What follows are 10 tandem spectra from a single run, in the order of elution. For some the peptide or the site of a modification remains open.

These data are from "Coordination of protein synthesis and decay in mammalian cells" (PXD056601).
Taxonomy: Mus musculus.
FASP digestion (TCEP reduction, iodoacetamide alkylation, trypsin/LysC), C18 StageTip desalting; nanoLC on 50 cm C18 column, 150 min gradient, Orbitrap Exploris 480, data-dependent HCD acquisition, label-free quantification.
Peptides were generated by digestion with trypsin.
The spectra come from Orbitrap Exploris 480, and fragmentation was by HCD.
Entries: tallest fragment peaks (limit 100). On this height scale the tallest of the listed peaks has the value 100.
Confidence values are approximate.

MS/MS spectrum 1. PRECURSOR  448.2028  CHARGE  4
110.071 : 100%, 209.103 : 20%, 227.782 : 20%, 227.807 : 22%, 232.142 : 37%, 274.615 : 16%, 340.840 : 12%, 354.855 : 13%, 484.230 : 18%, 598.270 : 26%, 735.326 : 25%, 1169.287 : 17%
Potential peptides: {"AHDN(deam)HTGLAHHNHDGR": "likely", "AHDNHTGLAHHNHDGR at M+1": "long shot"}
Either deamidation, or the instrument picked a heavier isotope.
Marked peaks for the first candidate: immonium H 110.071 | b(2) 209.103 | y(2) 232.142 | y(4) 484.230 | y(5) 598.270 | y(6) 735.326

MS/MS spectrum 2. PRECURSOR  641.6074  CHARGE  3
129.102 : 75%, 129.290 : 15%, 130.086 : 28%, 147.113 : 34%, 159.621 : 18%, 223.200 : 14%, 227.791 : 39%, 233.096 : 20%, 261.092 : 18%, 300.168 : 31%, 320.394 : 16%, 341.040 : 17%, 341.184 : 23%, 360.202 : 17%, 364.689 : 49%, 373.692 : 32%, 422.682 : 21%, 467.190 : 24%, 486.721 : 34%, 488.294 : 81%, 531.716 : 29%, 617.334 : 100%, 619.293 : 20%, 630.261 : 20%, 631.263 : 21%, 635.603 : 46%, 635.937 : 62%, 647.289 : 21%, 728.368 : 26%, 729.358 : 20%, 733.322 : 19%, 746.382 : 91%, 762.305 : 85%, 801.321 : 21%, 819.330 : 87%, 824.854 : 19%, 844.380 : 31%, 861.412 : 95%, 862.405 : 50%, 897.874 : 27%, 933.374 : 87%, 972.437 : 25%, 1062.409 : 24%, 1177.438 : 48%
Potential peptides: {"MERETN(deam)GNEDEEGRQK": "very likely"}
Order not fixed by the main ion series: M1-E2, R3-T5, G13-Q15
Marked peaks: y(1)-H2O 129.102 | y(1)-NH3 130.086 | y(1) 147.113 | a(2) 233.096 | b(2) 261.092 | y(5)-H2O 2+ 300.168 | y(6)-H2O 2+ 364.689 | y(6) 2+ 373.692 | b(8) 2+ 467.190 | y(8)-H2O 2+ 486.721 | y(4) 488.294 | b(9) 2+ 531.716 | y(5) 617.334 | b(5)-NH3 630.261 | p-H2O 3+ 635.603 | p-NH3 3+ 635.937 | b(5) 647.289 | y(6)-H2O 728.368 | y(6)-NH3 729.358 | y(6) 746.382 | b(6) 762.305 | b(7)-H2O 801.321 | b(7) 819.330 | y(7)-NH3 844.380 | y(7) 861.412 | b(8) 933.374 | y(8)-H2O 972.437 | b(9) 1062.409 | b(10) 1177.438

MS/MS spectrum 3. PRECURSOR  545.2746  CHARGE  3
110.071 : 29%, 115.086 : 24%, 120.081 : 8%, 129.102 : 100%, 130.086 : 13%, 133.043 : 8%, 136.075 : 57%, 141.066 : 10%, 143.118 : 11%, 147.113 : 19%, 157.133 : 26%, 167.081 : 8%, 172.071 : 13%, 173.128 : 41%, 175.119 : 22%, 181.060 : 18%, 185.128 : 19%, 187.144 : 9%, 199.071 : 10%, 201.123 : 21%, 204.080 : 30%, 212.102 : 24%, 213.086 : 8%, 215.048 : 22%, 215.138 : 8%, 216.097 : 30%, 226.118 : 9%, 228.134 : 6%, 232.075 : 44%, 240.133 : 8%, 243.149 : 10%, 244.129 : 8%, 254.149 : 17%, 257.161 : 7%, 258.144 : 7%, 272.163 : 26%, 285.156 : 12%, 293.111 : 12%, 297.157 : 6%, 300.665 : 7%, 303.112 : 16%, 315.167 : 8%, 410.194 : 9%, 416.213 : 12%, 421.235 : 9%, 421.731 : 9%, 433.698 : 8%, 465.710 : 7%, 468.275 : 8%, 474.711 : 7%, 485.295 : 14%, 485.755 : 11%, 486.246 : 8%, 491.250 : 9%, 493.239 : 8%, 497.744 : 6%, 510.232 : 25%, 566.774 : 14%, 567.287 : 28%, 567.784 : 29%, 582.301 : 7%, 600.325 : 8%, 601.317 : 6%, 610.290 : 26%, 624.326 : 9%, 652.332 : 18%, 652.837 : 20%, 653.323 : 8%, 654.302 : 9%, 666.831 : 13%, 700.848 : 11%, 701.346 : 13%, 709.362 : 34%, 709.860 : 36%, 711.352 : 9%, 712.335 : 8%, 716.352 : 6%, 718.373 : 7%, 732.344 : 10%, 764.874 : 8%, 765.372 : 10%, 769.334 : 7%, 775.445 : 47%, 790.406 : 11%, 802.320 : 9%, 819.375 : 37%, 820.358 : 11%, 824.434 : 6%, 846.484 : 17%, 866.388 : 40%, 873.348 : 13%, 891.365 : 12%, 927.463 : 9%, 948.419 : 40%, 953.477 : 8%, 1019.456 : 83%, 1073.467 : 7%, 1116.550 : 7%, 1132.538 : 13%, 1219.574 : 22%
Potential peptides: {"SQNGLYEIENGRPR at M+1": "toss-up", "SQNGLYEIEN(deam)GRPR": "toss-up"}
Either deamidation, or the instrument picked a heavier isotope.
Marked peaks for the first candidate: immonium Y 136.075 | y(1) 175.119 | b(2)-NH3 199.071 | b(2) 216.097 | y(4) 2+ 243.149 | y(7) 2+ 421.235 | y(4) 485.295 | y(8) 2+ 485.755 | y(9) 2+ 567.287 | y(9) 2+ 13C 567.784 | y(12)-NH3 2+ 700.848 | y(12)-NH3 2+ 13C 701.346 | y(12) 2+ 709.362 | y(12) 2+ 13C 709.860 | y(6)-NH3 711.352 | y(13)-NH3 2+ 764.874 | y(13)-NH3 2+ 13C 765.372 | y(7)-NH3 824.434 | y(8)-NH3 953.477 | y(9)-NH3 1116.550

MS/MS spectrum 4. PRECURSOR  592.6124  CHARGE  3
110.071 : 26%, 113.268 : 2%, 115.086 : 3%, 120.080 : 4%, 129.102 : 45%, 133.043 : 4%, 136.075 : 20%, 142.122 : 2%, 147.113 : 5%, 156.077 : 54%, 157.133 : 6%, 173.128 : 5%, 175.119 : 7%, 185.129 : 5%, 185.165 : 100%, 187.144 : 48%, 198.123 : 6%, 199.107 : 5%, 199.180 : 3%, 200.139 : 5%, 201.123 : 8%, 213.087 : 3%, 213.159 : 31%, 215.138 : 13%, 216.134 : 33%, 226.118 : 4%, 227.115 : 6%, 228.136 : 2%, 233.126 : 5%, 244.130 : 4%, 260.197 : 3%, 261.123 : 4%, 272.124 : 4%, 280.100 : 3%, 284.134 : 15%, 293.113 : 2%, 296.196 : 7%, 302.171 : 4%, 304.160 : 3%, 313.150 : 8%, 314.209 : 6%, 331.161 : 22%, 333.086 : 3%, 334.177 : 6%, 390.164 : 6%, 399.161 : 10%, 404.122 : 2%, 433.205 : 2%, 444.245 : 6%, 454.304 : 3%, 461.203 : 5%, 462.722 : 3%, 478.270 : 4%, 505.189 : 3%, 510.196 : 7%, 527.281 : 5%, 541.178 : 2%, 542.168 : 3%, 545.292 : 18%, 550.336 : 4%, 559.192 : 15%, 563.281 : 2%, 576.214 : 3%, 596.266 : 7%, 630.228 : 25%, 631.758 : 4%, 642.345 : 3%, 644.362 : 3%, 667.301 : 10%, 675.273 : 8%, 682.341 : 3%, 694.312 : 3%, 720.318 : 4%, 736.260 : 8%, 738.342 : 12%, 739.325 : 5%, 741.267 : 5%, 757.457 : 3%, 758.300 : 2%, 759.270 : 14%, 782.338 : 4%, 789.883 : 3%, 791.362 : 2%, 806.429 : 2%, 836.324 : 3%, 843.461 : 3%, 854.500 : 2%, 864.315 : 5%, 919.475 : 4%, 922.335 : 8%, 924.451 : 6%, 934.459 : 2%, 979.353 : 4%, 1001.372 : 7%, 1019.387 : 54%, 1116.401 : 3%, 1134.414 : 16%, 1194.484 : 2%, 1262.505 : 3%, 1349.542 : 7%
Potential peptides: {"LVTISKDPYEAC(cam)DGAH": "near certain"}
Order not fixed by the main ion series: L1-V2
Marked peaks: immonium H 110.071 | immonium C(cam) 133.043 | immonium Y 136.075 | y(1) 156.077 | int(VT-CO) 173.128 | a(2) 185.165 | int(TI-CO) 187.144 | int(SK-H2O) 198.123 | int(VT) 201.123 | int(DP) 213.087 | b(2) 213.159 | int(TI) 215.138 | int(SK) 216.134 | y(2) 227.115 | int(PY-CO) 233.126 | int(KD) 244.130 | int(PY) 261.123 | y(5) 2+ 280.100 | y(3) 284.134 | int(YE) 293.113 | b(3)-H2O 296.196 | int(TIS) 302.171 | int(SKD-H2O) 313.150 | b(3) 314.209 | int(SKD) 331.161 | int(C(cam)DG) 333.086 | int(PYE) 390.164 | y(4) 399.161 | int(AC(cam)DG) 404.122 | int(ISKD) 444.245 | int(PYEA) 461.203 | int(DPYE) 505.189 | y(9) 2+ 510.196 | y(5)-H2O 541.178 | y(5) 559.192 | y(6) 630.228 | y(11) 2+ 631.758 | y(12) 2+ 675.273 | int(PYEAC(cam)D) 736.260 | b(13)-NH3 2+ 738.342 | y(7)-H2O 741.267 | y(7) 759.270 | y(14) 2+ 782.338 | b(8) 854.500 | y(8) 922.335 | y(9)-H2O 1001.372 | y(9) 1019.387 | y(10)-H2O 1116.401 | y(10) 1134.414 | y(11) 1262.505 | y(12) 1349.542

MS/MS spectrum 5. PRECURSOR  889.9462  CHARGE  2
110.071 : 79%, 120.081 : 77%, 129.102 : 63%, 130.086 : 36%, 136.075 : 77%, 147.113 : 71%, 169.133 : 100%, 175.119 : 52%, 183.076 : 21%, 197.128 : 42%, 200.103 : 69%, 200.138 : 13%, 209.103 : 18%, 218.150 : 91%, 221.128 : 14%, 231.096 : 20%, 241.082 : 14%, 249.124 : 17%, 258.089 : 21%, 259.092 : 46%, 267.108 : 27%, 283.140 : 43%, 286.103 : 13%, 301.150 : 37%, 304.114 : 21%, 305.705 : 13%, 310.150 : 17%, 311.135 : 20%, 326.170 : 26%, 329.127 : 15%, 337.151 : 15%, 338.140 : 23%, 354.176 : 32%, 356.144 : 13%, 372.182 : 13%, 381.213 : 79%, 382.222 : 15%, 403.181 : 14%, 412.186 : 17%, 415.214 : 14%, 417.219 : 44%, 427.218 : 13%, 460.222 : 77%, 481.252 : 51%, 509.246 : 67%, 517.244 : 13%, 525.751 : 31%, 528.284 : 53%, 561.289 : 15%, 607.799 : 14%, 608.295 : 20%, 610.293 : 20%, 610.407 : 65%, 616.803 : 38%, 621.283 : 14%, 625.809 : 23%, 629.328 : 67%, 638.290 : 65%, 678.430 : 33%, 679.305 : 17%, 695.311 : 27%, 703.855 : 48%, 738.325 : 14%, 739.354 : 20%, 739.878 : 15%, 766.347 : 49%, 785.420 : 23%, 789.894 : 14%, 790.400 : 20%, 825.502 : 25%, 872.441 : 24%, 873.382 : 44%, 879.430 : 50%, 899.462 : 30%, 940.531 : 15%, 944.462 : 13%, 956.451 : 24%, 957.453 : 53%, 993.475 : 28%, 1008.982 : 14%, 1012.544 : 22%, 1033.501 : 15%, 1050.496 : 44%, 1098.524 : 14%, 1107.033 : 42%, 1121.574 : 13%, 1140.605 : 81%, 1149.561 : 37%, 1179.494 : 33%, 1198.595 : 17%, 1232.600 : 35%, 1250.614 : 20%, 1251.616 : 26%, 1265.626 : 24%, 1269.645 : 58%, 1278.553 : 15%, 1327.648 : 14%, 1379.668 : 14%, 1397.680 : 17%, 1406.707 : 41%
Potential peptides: {"AQTAHEGALNGVTFYAK at M+1": "near certain"}
Order not fixed by the main ion series: A1-Q2
Marked peaks: immonium H 110.071 | immonium F 120.081 | y(1)-H2O 129.102 | y(1)-NH3 130.086 | immonium Y 136.075 | y(1) 147.113 | b(2)-NH3 183.076 | b(2) 200.103 | y(2)-H2O 200.138 | int(AH) 209.103 | y(2) 218.150 | int(TF-CO) 221.128 | int(TF) 249.124 | int(HE) 267.108 | b(3)-H2O 283.140 | b(3) 301.150 | int(TAH) 310.150 | b(4)-H2O 354.176 | y(3) 381.213 | int(TFY) 412.186 | a(5) 481.252 | b(5) 509.246 | b(11) 2+ 525.751 | y(4) 528.284 | a(6) 610.293 | b(13)-H2O 2+ 616.803 | b(13) 2+ 625.809 | y(5) 629.328 | b(6) 638.290 | b(7) 695.311 | y(13) 2+ 703.855 | b(8) 766.347 | y(7) 785.420 | y(15) 2+ 789.894 | y(15) 2+ 13C 790.400 | b(9) 879.430 | y(8) 899.462 | b(10) 993.475 | y(9) 1012.544 | b(11) 1050.496 | a(12) 1121.574 | y(11) 1140.605 | b(12) 1149.561 | b(13)-H2O 1232.600 | b(13) 1250.614 | b(13) 13C 1251.616 | y(12) 1269.645 | b(14)-H2O 1379.668 | b(14) 1397.680 | y(13) 1406.707

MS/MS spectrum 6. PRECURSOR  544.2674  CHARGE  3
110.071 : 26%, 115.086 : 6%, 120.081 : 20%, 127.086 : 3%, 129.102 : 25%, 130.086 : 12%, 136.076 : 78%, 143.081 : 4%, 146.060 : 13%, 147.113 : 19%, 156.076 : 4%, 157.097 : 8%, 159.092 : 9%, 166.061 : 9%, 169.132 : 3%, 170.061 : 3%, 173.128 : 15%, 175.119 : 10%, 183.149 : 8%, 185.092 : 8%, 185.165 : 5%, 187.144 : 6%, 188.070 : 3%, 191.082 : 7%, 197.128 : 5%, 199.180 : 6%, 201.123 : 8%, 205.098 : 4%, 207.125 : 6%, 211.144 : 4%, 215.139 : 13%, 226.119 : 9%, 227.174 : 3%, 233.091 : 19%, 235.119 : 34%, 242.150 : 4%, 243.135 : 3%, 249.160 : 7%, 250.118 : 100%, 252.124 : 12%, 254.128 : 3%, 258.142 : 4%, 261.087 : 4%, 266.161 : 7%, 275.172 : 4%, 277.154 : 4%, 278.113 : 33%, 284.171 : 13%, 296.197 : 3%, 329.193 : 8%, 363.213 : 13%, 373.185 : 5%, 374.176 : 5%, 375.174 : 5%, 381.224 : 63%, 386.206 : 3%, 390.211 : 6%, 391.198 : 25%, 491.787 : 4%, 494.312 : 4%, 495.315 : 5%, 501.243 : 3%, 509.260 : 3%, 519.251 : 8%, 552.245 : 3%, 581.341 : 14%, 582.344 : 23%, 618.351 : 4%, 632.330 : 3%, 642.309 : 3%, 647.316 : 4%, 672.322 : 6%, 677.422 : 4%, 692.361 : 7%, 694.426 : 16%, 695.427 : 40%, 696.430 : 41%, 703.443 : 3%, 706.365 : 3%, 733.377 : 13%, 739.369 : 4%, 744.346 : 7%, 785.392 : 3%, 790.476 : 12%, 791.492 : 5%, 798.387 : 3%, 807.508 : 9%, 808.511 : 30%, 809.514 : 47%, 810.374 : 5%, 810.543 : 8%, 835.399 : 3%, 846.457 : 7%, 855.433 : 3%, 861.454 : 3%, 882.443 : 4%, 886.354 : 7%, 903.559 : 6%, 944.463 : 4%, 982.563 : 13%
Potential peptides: {"KYEMFAQTLQ(deam)QSR": "toss-up", "KYEMFAQTLQQ(deam)SR": "long shot"}
The peaks do not settle the modification site.
Marked peaks for the first candidate: immonium F 120.081 | immonium Y 136.076 | y(1) 175.119 | y(3)-NH3 373.185 | y(3) 390.211 | y(4)-H2O 501.243 | y(4) 519.251 | b(4) 552.245 | y(5) 632.330 | y(6) 733.377 | y(7) 861.454

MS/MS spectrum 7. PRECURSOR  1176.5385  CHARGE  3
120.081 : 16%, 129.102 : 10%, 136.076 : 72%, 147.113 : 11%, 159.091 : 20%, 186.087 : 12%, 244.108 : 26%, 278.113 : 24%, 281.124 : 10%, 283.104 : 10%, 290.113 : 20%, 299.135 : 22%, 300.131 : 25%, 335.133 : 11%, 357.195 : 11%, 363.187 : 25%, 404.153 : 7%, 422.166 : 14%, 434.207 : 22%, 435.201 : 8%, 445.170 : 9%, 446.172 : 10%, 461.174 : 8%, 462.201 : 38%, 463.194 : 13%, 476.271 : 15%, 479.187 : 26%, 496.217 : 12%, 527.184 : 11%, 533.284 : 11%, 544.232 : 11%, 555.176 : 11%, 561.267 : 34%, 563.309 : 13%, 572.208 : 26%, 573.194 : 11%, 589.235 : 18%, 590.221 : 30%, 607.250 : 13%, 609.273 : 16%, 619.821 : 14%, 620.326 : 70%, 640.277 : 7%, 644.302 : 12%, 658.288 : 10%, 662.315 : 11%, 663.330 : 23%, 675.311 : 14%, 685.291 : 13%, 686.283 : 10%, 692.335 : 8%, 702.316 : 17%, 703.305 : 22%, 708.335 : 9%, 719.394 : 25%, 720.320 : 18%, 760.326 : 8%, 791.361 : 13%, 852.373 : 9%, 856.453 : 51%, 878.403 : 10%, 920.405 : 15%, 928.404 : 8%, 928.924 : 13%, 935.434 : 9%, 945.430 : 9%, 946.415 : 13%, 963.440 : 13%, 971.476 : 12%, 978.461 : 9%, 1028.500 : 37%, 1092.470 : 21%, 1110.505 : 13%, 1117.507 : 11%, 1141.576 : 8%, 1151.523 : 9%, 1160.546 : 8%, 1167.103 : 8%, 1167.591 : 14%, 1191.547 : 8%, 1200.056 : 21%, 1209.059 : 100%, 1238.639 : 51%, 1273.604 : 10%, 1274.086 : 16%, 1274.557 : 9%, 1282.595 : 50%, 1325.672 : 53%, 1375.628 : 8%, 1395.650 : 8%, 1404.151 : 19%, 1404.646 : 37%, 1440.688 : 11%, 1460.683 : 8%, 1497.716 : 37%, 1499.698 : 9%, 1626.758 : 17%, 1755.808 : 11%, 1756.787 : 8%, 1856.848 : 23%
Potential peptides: {"GSYNGQIGWFPSNYVTEEGDSPLGDHVGSLSEK at M+1": "near certain"}
Order not fixed by the main ion series: G1-N4, S12-Y14, S31-E32
Marked peaks: immonium F 120.081 | y(1)-H2O 129.102 | immonium Y 136.076 | y(1) 147.113 | immonium W 159.091 | int(GQ) 186.087 | int(GW) 244.108 | int(YN) 278.113 | int(PSN-H2O) 281.124 | b(3)-H2O 290.113 | int(PSN) 299.135 | int(NGQ) 300.131 | int(YNG) 335.133 | y(3) 363.187 | b(4)-H2O 404.153 | b(4) 422.166 | b(5)-H2O 461.174 | int(PSNY) 462.201 | int(YNGQ) 463.194 | y(4) 476.271 | b(5) 479.187 | int(PSNYV) 561.267 | y(5) 563.309 | b(6)-H2O 589.235 | b(6)-NH3 590.221 | b(6) 607.250 | y(12) 2+ 619.821 | y(6) 620.326 | int(PSNYVT) 662.315 | y(13) 2+ 663.330 | a(7) 692.335 | b(7)-H2O 702.316 | b(7)-NH3 703.305 | y(7) 719.394 | b(7) 720.320 | b(8)-NH3 760.326 | y(8) 856.453 | y(17) 2+ 878.403 | y(18)-NH3 2+ 920.405 | y(18) 2+ 928.924 | a(9) 935.434 | b(9)-H2O 945.430 | b(9)-NH3 946.415 | b(9) 963.440 | y(9) 971.476 | y(19) 2+ 978.461 | y(10) 1028.500 | b(10) 1110.505 | y(11) 1141.576 | y(22)-H2O 2+ 1151.523 | y(22) 2+ 1160.546 | y(23)-H2O 2+ 1200.056 | y(23) 2+ 1209.059 | y(12) 1238.639 | y(24)-H2O 2+ 1273.604 | y(24)-NH3 2+ 1274.086 | y(24) 2+ 1282.595 | y(13) 1325.672 | y(25) 2+ 1375.628 | y(26) 2+ 1404.151 | y(26) 2+ 13C 1404.646 | y(14) 1440.688 | y(27) 2+ 1460.683 | y(15) 1497.716 | y(16) 1626.758 | y(17) 1755.808 | y(18) 1856.848

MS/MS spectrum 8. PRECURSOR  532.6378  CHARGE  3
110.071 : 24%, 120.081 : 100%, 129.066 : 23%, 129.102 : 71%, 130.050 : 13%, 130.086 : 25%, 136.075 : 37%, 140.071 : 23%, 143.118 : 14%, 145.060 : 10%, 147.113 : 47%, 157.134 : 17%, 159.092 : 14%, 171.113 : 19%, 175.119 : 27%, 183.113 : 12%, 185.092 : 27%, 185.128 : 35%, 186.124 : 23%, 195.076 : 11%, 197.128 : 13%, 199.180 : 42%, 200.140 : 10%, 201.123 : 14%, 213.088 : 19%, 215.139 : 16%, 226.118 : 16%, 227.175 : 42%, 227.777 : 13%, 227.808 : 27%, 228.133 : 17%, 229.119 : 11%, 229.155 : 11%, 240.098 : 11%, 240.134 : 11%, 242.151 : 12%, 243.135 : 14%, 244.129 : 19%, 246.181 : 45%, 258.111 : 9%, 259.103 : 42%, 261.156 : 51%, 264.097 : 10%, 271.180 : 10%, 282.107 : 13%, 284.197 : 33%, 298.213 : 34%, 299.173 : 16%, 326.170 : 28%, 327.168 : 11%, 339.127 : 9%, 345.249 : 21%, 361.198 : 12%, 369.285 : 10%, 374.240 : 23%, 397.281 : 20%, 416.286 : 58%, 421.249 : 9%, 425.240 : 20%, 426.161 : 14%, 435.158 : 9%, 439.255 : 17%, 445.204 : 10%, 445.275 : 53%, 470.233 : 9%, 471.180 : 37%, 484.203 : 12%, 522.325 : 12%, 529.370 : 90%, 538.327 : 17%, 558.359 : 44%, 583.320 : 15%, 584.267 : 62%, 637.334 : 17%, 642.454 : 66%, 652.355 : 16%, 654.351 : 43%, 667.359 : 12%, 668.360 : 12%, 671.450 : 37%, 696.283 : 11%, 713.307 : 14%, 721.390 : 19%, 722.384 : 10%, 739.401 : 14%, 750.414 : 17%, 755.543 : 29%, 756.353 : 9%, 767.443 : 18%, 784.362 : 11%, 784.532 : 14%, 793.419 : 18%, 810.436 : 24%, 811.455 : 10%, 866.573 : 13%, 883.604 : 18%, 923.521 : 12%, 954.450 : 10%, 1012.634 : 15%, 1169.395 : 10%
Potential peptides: {"ET(-h2o)SGNLEQLLLAVVK": "toss-up", "E(-h2o)TSGNLEQLLLAVVK": "long shot"}
The peaks do not settle the modification site.
Marked peaks for the first candidate: y(1)-H2O 129.102 | y(1)-NH3 130.086 | y(1) 147.113 | a(2) 185.092 | b(2)-H2O 195.076 | b(2) 213.088 | y(2)-NH3 229.155 | y(2) 246.181 | int(SGN) 259.103 | b(3)-H2O 282.107 | int(LAV) 284.197 | int(LLA) 298.213 | b(4)-H2O 339.127 | y(3) 345.249 | int(LLAV) 397.281 | y(4) 416.286 | b(5) 471.180 | y(5) 529.370 | b(6) 584.267 | y(6) 642.454 | b(7)-NH3 696.283 | b(7) 713.307 | y(7) 755.543 | y(8)-NH3 866.573 | y(8) 883.604 | b(9) 954.450 | y(9) 1012.634

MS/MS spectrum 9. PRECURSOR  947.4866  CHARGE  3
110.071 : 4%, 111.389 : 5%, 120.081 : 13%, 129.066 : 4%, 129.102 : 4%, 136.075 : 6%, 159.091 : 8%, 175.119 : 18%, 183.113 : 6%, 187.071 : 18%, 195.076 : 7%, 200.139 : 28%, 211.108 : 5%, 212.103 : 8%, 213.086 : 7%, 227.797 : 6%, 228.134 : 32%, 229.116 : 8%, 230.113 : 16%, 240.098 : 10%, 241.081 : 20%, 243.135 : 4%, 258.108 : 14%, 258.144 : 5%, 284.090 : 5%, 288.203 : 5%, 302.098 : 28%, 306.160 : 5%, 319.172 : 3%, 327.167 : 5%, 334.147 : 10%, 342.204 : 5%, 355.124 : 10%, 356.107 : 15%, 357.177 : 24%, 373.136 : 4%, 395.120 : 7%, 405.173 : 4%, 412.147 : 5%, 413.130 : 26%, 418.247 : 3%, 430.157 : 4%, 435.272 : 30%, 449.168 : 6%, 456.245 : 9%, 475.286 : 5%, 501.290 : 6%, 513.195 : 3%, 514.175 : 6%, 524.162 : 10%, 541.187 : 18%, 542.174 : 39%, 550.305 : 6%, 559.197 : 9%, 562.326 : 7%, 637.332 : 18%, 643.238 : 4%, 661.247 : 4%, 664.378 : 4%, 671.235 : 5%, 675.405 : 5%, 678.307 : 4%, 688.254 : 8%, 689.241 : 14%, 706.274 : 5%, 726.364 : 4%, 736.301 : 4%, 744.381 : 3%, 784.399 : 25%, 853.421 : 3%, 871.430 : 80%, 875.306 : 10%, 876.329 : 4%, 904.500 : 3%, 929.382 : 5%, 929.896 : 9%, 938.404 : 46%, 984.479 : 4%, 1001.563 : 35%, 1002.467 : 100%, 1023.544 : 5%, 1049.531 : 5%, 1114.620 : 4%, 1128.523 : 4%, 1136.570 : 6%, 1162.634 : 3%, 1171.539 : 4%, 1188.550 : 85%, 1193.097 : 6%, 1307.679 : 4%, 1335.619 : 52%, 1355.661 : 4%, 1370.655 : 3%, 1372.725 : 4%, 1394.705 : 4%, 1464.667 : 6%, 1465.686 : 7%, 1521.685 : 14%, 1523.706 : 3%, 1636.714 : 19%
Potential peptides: {"NLEVLNFFNNQIEELPTQISSLQK and a sodium ion in place of a proton (+21.982 Da), position not fixed by the fragments": "toss-up"}
Marked peaks: immonium F 120.081 | y(1)-H2O 129.102 | a(2) 200.139 | b(2)-NH3 211.108 | b(2) 228.134 | y(2)-NH3 258.144 | int(PTQ) 327.167 | int(LEV) 342.204 | b(3) 357.177 | b(4) 456.245 | y(4) 475.286 | y(9) 2+ 501.290 | y(5) 562.326 | y(6) 675.405 | y(8) 904.500 | y(9) 1001.563 | y(19) 2+ 1136.570 | b(10)-NH3 1188.550 | y(20) 2+ 1193.097 | y(12) 1394.705

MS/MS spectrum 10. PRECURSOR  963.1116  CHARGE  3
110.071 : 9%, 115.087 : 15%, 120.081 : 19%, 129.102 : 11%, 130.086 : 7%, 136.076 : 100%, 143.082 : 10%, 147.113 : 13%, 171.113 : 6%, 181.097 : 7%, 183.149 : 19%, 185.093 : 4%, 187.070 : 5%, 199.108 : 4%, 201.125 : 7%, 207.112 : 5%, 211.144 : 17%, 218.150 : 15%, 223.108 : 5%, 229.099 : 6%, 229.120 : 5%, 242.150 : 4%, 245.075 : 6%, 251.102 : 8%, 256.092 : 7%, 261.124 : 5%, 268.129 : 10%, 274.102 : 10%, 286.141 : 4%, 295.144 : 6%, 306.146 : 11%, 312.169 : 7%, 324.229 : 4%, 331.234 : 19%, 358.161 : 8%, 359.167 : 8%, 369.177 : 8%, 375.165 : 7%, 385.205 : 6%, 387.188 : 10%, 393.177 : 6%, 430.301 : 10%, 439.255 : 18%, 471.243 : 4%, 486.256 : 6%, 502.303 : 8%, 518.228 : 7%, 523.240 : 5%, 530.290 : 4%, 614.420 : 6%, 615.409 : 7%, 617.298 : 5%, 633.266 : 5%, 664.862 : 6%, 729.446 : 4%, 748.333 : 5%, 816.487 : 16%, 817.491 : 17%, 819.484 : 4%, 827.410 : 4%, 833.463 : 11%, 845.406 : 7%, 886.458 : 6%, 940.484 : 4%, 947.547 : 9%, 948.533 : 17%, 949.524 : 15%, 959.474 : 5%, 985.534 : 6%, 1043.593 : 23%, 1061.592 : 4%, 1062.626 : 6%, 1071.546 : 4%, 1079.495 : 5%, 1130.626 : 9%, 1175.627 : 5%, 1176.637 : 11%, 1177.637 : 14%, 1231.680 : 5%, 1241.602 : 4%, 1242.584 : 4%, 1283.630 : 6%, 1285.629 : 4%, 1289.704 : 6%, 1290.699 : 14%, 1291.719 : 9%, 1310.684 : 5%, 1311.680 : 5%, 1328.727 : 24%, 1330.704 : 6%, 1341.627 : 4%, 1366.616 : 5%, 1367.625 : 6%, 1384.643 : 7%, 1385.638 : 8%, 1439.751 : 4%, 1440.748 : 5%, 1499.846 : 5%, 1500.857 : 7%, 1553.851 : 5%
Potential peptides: {"DASLMDMNSFSPMMPTSPLSMINQIK at M+1": "very likely"}
Order not fixed by the main ion series: D1-A2, M7-M14, P18-L19, S20-I22, N23-I25
Marked peaks: immonium F 120.081 | y(1)-H2O 129.102 | y(1)-NH3 130.086 | y(1) 147.113 | b(2) 187.070 | b(3)-H2O 256.092 | int(PTS-H2O) 268.129 | b(3) 274.102 | int(PTS) 286.141 | b(4)-H2O 369.177 | b(4) 387.188 | y(4) 502.303 | b(5) 518.228 | b(6) 633.266 | y(12) 2+ 664.862 | y(7) 833.463 | y(9) 1043.593 | y(10) 1130.626 | y(11) 1231.680 | y(12)-NH3 1311.680 | y(12) 1328.727 | y(24)-H2O 2+ 1341.627